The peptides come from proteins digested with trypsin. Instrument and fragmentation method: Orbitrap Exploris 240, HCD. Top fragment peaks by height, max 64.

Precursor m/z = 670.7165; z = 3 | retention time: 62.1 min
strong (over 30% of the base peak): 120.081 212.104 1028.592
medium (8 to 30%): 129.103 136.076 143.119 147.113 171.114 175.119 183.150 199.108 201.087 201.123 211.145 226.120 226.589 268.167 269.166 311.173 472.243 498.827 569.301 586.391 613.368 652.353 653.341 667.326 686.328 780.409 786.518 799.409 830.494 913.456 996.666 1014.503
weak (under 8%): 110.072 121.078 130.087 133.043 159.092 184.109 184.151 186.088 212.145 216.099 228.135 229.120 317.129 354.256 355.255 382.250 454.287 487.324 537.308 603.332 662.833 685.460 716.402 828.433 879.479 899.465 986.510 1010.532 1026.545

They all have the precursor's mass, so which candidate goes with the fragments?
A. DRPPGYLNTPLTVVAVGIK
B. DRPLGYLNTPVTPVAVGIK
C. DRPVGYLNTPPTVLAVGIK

(A)

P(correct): 99%
Labelled peaks: 129.103 y1-H2O | 130.087 y1-NH3 | 136.076 Y immonium | 147.113 y1 | 487.324 y5 | 498.827 y10^2+ | 586.391 y6 | 685.460 y7 | 686.328 b6 | 786.518 y8 | 799.409 b7 | 913.456 b8 | 986.510 a9 | 1014.503 b9